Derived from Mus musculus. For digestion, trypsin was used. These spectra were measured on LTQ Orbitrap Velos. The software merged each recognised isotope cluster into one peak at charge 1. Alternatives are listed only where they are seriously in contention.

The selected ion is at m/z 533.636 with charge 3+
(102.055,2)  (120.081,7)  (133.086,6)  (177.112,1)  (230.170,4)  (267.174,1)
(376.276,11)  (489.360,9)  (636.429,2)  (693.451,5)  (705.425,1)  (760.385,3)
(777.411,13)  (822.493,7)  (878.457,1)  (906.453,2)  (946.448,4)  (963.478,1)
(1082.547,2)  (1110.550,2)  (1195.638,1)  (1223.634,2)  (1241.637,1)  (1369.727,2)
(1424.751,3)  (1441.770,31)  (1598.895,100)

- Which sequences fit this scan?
  [+229.1629]-FREDEGFIK[+229.1629] 99%

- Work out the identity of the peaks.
  parent 1598.895
b_4 777.411
y_1 376.276
y_2 489.360
imm F 120.081
y_5 822.493
y_4 693.451
whole tag 230.170
b_6-NH3 946.448
b_4-NH3 760.385
b_5 906.453
b_7 1110.550
y_3 636.429
a_7 1082.547
b_8 1223.634
imm E 102.055
a_8 1195.638
a_5 878.457
b_6 963.478
b_2 2+ 267.174

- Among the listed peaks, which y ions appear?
  y1, y2, y3, y4 and y5.

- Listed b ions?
  b2, b4, b5, b6, b7 and b8.